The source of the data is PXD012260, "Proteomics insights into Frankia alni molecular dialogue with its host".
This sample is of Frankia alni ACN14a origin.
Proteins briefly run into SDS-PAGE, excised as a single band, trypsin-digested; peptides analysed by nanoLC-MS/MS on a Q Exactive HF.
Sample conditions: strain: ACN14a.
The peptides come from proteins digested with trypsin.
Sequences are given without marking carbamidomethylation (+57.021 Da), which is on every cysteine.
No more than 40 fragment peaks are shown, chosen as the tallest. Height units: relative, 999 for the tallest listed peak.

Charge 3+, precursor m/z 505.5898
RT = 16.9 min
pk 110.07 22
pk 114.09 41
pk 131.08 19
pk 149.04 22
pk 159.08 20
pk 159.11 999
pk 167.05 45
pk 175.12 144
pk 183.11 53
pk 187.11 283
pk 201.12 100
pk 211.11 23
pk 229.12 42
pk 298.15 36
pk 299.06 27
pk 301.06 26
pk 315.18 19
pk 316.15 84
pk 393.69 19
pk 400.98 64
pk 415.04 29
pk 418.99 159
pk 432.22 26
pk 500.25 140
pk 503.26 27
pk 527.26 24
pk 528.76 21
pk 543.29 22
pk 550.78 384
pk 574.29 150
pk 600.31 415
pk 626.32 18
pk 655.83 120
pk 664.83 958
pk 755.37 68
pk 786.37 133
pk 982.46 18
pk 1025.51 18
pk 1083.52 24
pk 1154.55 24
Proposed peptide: SVEVTGRPDAAQER
Probability: 99%
Formula: C61H103N21O24
Theoretical neutral mass: 1513.7485 Da
Mass error: -0.6 ppm
Explained intensity: 86%
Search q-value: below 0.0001
Residues whose order the peaks leave open: S1-V2, G6-R7, P8-D9, Q12-E13
Marked peaks:
pk 110.07 22 unassigned
pk 114.09 41 unassigned
pk 131.08 19 int. TG-CO
pk 149.04 22 unassigned
pk 159.08 20 int. TG
pk 159.11 999 a2
pk 167.05 45 unassigned
pk 175.12 144 y1
pk 183.11 53 int. VT-H2O
pk 187.11 283 b2
pk 201.12 100 int. VT
pk 211.11 23 int. VE-H2O
pk 229.12 42 int. VE
pk 298.15 36 unassigned
pk 299.06 27 unassigned
pk 301.06 26 unassigned
pk 315.18 19 int. TGR
pk 316.15 84 b3
pk 393.69 19 y7^2
pk 400.98 64 unassigned
pk 415.04 29 unassigned
pk 418.99 159 unassigned
pk 432.22 26 y3
pk 500.25 140 y9^2
pk 503.26 27 y4
pk 527.26 24 unassigned
pk 528.76 21 unassigned
pk 543.29 22 unassigned
pk 550.78 384 y10^2
pk 574.29 150 y5
pk 600.31 415 y11^2
pk 626.32 18 unassigned
pk 655.83 120 y12-H2O^2
pk 664.83 958 y12^2
pk 755.37 68 unassigned
pk 786.37 133 y7
pk 982.46 18 y9-NH3
pk 1025.51 18 unassigned
pk 1083.52 24 y10-NH3
pk 1154.55 24 unassigned